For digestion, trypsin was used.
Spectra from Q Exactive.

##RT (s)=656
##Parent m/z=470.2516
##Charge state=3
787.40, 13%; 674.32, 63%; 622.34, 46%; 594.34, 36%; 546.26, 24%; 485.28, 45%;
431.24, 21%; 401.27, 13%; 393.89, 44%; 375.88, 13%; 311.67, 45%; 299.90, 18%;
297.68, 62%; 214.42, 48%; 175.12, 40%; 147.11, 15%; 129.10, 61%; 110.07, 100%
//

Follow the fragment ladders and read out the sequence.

Precursor record: m/z 470.2516 | charge 3+ | neutral mass 1407.733 Da.

y ladder, starting at 19.018 for water plus a proton, read from the C-terminus:
y1 175.12: +156.10 = R
y3 431.24: +256.12 = a gap consistent with Q + Q
y4 546.26: +115.02 = D
y5 674.32: +128.06 = Q
y6 787.40: +113.08 = L/I
From the last y ion up to MH+: 621.34 = an open gap

Stepping through the b ions from the N-terminus, beginning from a proton (1.007):
b? 485.28: +484.27 = an open gap
b? 622.34: +137.06 = H

That gives <gap 484.27>HLQD<gap 256.12>R; these steps do not settle the rest. Read L as L or I.

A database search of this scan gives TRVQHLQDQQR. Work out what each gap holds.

TRVQ accounts for the 484.27 gap (calc. 484.276).
QQ accounts for the 256.12 gap (calc. 256.117).
Whole peptide: calculated 1407.733 Da, measured 1407.733.

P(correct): 99%
What each peak is: 175.12 y1 | 431.24 y3 | 546.26 y4 | 674.32 y5 | 787.40 y6 | 485.28 b4 | 622.34 b5 | 311.67 b5^2 | 110.07 imm. H